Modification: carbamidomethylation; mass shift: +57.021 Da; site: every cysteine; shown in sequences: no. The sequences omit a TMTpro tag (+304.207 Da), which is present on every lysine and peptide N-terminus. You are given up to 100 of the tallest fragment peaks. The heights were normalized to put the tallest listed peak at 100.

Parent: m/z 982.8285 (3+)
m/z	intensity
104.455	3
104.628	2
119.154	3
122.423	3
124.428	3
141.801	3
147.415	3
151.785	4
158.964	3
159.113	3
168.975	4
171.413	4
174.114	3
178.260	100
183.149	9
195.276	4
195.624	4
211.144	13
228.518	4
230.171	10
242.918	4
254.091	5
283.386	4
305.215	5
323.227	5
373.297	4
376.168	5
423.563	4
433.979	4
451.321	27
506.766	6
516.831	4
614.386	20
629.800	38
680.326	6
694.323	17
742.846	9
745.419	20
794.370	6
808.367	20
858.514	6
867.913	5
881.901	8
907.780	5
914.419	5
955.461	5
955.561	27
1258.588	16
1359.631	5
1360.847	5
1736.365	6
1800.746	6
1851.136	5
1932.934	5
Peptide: RNGHNEMDEPMFTQPLMYK
Probability correct: 99%
Modifications: only the fixed ones
Calculated monoisotopic mass: 2945.4483 Da
Precursor mass error: +5.2 ppm
Matched intensity: 48%
Bond coverage: 11 of 18
Protein's organism: Mus musculus
Order taken from the database: R1-E6, M7-D8, T13-Q14
Interpreted peaks:
451.321	y_1
614.386	y_2
745.419	y_3
858.514	y_4
955.561	y_5
506.766	b_6^2
1258.588	b_8
629.800	b_8^2
694.323	b_9^2
742.846	b_10^2
808.367	b_11^2
881.901	b_12^2
183.149	internal PL-28
211.144	internal PL
376.168	internal PMF
305.215	whole tag

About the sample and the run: organism=Mus musculus. The sample: material: heart. The protein sample was treated with trypsin for digestion. The fragmentation method was HCD, and the measurements were made on Orbitrap Fusion Lumos.